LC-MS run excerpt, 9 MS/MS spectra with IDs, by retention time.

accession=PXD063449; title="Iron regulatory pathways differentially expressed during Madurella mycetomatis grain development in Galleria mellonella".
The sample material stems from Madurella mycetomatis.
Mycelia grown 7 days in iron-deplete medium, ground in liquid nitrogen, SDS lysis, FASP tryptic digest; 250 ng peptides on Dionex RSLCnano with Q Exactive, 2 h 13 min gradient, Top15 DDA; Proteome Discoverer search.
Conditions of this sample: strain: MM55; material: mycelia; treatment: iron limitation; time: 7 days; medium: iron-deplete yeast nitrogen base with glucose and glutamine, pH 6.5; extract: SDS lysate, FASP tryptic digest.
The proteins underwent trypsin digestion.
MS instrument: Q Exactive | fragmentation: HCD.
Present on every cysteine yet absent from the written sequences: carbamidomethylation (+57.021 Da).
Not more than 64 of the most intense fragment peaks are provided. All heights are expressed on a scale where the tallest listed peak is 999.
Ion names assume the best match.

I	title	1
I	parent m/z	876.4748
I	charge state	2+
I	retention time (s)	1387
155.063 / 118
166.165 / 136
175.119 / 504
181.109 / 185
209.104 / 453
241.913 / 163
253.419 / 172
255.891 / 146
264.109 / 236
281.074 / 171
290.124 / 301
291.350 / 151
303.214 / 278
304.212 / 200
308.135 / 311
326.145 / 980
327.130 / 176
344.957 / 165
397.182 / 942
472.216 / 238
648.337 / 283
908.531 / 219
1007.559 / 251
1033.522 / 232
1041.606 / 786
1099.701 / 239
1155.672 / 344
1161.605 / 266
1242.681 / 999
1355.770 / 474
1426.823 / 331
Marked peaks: 175.119 [y1 +R] | 303.214 [y2 +K] | 1041.606 [y9] | 1242.681 [y11 +SN] | 1355.770 [y12 +I] | 326.145 [b3 +STH] | 397.182 [b4 +A] | 308.135 [b3-H2O] | 181.109 [int HA-CO] | 209.104 [int HA]
Shortlist:
1) STHAISNPTLANIEKR	90%
Elemental formula: C74H126N24O25
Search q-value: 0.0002
Protein's organism: Madurella mycetomatis
Observed mass: 1750.935 Da
Order not shown by the fragments: S1-H3, S6-N7, P8-E14

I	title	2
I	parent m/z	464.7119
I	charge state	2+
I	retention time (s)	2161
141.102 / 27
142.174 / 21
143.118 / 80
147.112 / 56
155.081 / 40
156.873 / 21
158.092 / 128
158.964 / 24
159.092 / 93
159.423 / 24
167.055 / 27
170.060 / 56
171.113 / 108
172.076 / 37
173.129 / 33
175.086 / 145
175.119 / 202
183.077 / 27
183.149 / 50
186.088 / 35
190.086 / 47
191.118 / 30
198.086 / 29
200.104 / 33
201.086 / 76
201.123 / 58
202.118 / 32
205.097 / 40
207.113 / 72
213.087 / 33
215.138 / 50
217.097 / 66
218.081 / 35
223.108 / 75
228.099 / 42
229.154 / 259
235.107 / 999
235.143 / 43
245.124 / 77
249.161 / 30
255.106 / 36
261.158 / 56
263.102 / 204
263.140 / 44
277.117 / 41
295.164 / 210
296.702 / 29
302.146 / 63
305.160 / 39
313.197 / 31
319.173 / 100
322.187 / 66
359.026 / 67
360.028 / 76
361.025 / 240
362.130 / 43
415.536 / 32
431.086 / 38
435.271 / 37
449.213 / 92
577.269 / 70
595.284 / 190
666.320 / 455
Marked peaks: 175.119 [y1 +R] | 319.173 [y3 +GS] | 595.284 [y5 +EF] | 666.320 [y6 +A] | 263.102 [b2 +DF] | 158.092 [y1-NH3] | 245.124 [y2-NH3] | 302.146 [y3-NH3] | 449.213 [y4-NH3] | 577.269 [y5-H2O] | 235.107 [a2] | 183.077 [int AE-H2O] | 201.086 [int AE] | 205.097 [int FG] | 277.117 [int EF]
Shortlist:
1) DFAEFGSR	95%
Elemental formula: C41H57N11O14
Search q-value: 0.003
Protein's organism: Madurella mycetomatis
Observed mass: 927.409 Da
Order not shown by the fragments: D1-F2, E4-F5, G6-S7

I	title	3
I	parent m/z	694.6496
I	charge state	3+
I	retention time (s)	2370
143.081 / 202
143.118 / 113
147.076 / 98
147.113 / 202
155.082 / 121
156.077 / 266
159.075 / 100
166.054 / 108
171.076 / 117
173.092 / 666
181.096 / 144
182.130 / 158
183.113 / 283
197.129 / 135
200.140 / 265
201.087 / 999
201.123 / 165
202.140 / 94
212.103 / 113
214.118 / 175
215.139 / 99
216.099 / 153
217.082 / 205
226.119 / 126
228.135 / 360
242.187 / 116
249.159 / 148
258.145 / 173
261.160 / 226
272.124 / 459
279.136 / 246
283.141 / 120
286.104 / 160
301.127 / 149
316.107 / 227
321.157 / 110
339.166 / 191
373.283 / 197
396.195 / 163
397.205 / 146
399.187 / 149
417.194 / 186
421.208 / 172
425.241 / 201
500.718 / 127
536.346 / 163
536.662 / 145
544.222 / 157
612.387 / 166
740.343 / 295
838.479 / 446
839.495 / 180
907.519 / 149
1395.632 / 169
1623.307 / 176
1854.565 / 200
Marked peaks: 147.113 [y1 +K] | 373.283 [y3 +LI] | 536.346 [y4 +Y] | 907.519 [y7 +AYH] | 1395.632 [y11] | 201.087 [b2 +AE] | 272.124 [b3 +A] | 242.187 [y2-H2O] | 396.195 [b5-H2O] | 173.092 [a2] | 214.118 [int AAA]
Shortlist:
1) AEAAAESGDDEEAYHYLIK	85%
Elemental formula: C90H132N22O35
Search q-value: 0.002
Protein's organism: Madurella mycetomatis
Observed mass: 2080.927 Da
Order not shown by the fragments: A1-E2, A4-G8, D9-E12, A13-H15

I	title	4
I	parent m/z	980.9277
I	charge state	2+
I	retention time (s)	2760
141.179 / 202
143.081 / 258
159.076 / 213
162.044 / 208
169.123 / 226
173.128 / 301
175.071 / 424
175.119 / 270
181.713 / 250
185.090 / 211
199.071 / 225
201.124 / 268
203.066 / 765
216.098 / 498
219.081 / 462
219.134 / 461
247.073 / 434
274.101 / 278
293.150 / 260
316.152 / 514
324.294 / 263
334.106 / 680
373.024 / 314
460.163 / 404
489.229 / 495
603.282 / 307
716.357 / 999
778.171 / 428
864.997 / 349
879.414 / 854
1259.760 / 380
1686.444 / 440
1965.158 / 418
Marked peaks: 219.134 [y2 +SL] | 489.229 [b5] | 603.282 [b6 +N] | 716.357 [b7 +L] | 879.414 [b8 +Y] | 201.124 [y2-H2O] | 316.152 [y3-H2O] | 274.101 [int SDA] | 334.106 [int SMD]
Shortlist:
1) KSDASNLYSQEDASMDSL	90%
Elemental formula: C79H125N21O35S
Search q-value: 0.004
Protein's organism: Madurella mycetomatis
Observed mass: 1959.841 Da
Order not shown by the fragments: K1-S5, S9-D16, S17-L18

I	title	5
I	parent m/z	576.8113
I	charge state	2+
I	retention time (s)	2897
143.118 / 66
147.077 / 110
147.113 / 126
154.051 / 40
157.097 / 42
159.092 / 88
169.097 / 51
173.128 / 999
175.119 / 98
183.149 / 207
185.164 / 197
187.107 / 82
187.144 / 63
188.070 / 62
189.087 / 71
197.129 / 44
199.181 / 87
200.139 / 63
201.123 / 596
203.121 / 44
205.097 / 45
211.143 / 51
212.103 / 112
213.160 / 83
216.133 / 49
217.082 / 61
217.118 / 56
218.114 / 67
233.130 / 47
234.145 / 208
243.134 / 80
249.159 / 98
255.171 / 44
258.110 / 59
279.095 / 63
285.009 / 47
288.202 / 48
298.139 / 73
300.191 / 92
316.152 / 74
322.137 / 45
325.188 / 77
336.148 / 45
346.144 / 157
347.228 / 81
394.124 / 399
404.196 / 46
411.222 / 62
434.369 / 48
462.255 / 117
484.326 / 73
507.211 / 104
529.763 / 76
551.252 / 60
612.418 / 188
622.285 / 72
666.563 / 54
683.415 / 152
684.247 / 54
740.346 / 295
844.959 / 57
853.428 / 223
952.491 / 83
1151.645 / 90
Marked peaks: 147.113 [y1 +K] | 234.145 [y2 +S] | 347.228 [y3 +L] | 462.255 [y4 +D] | 740.346 [y6 +YD] | 853.428 [y7 +I] | 952.491 [y8 +V] | 201.123 [b2 +SL] | 300.191 [b3 +V] | 216.133 [y2-H2O] | 217.118 [y2-NH3] | 173.128 [a2] | 185.164 [int LV-CO] | 213.160 [int LV] | 279.095 [int YD] | 298.139 [int DLS-H2O] | 316.152 [int DLS] | 394.124 [int YDD] | 507.211 [int IYDD]
Shortlist:
1) SLVIYDDLSK	99%
Elemental formula: C52H85N11O18
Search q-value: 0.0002
Protein's organism: Madurella mycetomatis
Observed mass: 1151.608 Da
Order not shown by the fragments: S1-L2, Y5-D6

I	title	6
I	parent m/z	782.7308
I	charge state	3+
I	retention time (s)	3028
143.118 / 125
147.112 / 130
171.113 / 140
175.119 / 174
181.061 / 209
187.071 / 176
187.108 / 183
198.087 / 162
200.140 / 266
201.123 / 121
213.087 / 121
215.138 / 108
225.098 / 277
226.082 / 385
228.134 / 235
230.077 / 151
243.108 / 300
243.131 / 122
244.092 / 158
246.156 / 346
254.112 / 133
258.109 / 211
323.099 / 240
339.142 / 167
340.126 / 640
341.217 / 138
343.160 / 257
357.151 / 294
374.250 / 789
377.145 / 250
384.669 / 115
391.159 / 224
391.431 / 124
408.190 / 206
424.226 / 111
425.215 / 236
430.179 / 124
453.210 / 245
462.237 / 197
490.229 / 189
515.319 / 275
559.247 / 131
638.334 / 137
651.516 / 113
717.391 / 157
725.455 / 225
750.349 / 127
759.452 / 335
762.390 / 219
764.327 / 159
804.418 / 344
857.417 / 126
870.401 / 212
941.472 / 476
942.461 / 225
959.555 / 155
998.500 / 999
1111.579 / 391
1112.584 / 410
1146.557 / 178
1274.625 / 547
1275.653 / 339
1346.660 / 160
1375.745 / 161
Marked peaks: 147.112 [y1 +K] | 374.250 [y3 +AR] | 717.391 [y6 +VED] | 804.418 [y7 +S] | 941.472 [y8 +H] | 998.500 [y9 +G] | 1111.579 [y10 +I] | 243.108 [b2 +QN] | 357.151 [b3 +N] | 462.237 [y8-H2O++] | 225.098 [b2-H2O] | 226.082 [b2-NH3] | 339.142 [b3-H2O] | 340.126 [b3-NH3] | 453.210 [b4-NH3] | 143.118 [int IG-CO] | 171.113 [int IG] | 187.071 [int DA] | 187.108 [int SV] | 200.140 [int NI-CO] | 228.134 [int NI] | 230.077 [int DN] | 341.217 [int NIL] | 343.160 [int DNI] | 377.145 [int FDN] | 490.229 [int LFDN] | 1112.584 [y10 isotope]
Shortlist:
1) QNNILFDNIYIGHSVEDARK	99%
Elemental formula: C103H160N30O33
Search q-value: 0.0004
Protein's organism: Madurella mycetomatis
Observed mass: 2345.171 Da
Order not shown by the fragments: Q1-N2, I4-Y10, V15-D17, A18-R19

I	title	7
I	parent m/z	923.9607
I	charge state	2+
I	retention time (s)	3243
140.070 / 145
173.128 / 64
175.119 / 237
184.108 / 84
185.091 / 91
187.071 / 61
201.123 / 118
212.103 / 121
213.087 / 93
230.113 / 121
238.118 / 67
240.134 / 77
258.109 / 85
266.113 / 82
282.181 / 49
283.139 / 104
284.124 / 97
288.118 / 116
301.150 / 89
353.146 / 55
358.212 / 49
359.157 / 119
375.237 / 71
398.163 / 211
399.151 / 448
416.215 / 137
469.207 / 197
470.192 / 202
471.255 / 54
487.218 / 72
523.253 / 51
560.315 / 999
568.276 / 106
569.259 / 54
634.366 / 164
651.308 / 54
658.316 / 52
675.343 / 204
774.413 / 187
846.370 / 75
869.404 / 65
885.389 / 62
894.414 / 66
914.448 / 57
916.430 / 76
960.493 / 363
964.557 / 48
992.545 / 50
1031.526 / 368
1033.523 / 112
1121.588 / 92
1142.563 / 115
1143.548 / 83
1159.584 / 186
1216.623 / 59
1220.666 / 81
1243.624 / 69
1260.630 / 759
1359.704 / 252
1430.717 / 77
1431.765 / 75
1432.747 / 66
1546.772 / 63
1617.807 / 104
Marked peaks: 175.119 [y1 +R] | 375.237 [y3 +SL] | 560.315 [y5 +GQ] | 675.343 [y6 +D] | 774.413 [y7 +V] | 960.493 [y8 +W] | 1031.526 [y9 +A] | 1159.584 [y10 +Q] | 1260.630 [y11 +T] | 1359.704 [y12 +V] | 230.113 [b2 +QT] | 301.150 [b3 +A] | 487.218 [b5 +DA] | 358.212 [y3-NH3] | 658.316 [y6-NH3] | 1142.563 [y10-NH3] | 212.103 [b2-H2O] | 213.087 [b2-NH3] | 283.139 [b3-H2O] | 284.124 [b3-NH3] | 398.163 [b4-H2O] | 399.151 [b4-NH3] | 469.207 [b5-H2O] | 470.192 [b5-NH3] | 568.276 [b6-H2O] | 569.259 [b6-NH3] | 869.404 [b9-NH3] | 914.448 [precursor-H2O++] | 173.128 [int VT-CO] | 187.071 [int AD] | 201.123 [int VT] | 258.109 [int ADA] | 288.118 [int TAD] | 359.157 [int TADA]
Shortlist:
1) QTADAVTQAWVDGQSLR via the M+1 peak	99%
Elemental formula: C78H124N24O28
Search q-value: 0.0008
Protein's organism: Madurella mycetomatis
Observed mass: 1845.907 Da (M+1 peak)
Order not shown by the fragments: Q1-T2, D4-A5, G13-Q14, S15-L16

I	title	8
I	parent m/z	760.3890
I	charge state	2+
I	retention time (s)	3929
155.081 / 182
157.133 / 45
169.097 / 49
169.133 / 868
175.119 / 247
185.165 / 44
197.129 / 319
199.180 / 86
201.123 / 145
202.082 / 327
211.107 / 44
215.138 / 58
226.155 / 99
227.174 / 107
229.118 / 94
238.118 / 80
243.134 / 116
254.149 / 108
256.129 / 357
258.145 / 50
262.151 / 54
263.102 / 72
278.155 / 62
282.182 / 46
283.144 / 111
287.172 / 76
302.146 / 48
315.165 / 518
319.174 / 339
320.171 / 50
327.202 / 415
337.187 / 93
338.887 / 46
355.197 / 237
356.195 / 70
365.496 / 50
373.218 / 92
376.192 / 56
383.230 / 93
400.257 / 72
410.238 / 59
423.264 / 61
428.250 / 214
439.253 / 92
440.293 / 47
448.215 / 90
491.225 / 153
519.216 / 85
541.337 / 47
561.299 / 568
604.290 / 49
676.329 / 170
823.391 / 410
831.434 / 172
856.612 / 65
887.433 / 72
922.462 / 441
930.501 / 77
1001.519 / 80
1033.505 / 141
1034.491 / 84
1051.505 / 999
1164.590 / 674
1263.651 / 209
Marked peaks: 175.119 [y1 +R] | 262.151 [y2 +S] | 319.174 [y3 +G] | 448.215 [y4 +E] | 561.299 [y5 +I] | 676.329 [y6 +D] | 823.391 [y7 +F] | 922.462 [y8 +V] | 1051.505 [y9 +E] | 1164.590 [y10 +I] | 1263.651 [y11 +V] | 256.129 [b3 +TGP] | 355.197 [b4 +V] | 302.146 [y3-NH3] | 238.118 [b3-H2O] | 337.187 [b4-H2O] | 327.202 [a4] | 155.081 [int GP] | 169.133 [int PV-CO] | 197.129 [int PV] | 201.123 [int EV-CO] | 211.107 [int EV-H2O] | 215.138 [int IE-CO] | 229.118 [int EV] | 243.134 [int IE] | 254.149 [int GPV] | 263.102 [int FD] | 439.253 [int PVIE]
Shortlist:
1) TGPVIEVFDIEGSR via the M+1 peak	90%
Elemental formula: C67H107N17O23
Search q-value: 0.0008
Protein's organism: Madurella mycetomatis
Observed mass: 1518.763 Da (M+1 peak)
Order not shown by the fragments: T1-P3

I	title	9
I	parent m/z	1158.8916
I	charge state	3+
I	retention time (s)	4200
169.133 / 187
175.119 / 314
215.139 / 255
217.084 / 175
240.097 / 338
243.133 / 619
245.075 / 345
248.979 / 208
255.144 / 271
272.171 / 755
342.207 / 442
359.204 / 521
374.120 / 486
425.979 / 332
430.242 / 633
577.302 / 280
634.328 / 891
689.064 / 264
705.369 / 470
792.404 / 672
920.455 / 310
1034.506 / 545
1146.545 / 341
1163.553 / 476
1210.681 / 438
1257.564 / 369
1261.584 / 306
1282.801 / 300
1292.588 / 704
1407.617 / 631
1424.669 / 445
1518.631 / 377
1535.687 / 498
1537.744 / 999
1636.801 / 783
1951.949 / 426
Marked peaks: 175.119 [y1 +R] | 272.171 [y2 +P] | 359.204 [y3 +S] | 430.242 [y4 +A] | 577.302 [y5 +F] | 634.328 [y6 +G] | 705.369 [y7 +A] | 792.404 [y8 +S] | 920.455 [y9 +Q] | 1034.506 [y10 +N] | 1163.553 [y11 +E] | 1292.588 [y12 +E] | 1407.617 [y13 +D] | 1535.687 [y14 +Q] | 243.133 [b2 +LE] | 342.207 [b3 +V] | 1210.681 [b10] | 255.144 [y2-NH3] | 1518.631 [y14-NH3] | 215.139 [a2] | 374.120 [int DEE]
Shortlist:
1) LEVLKEQQELIDEELEQDEENQSAGFASPR via the M+1 peak	99%
Elemental formula: C147H233N39O58
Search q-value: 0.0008
Protein's organism: Madurella mycetomatis
Observed mass: 3473.653 Da (M+1 peak)
Order not shown by the fragments: L1-E2, L4-L10, I11-E16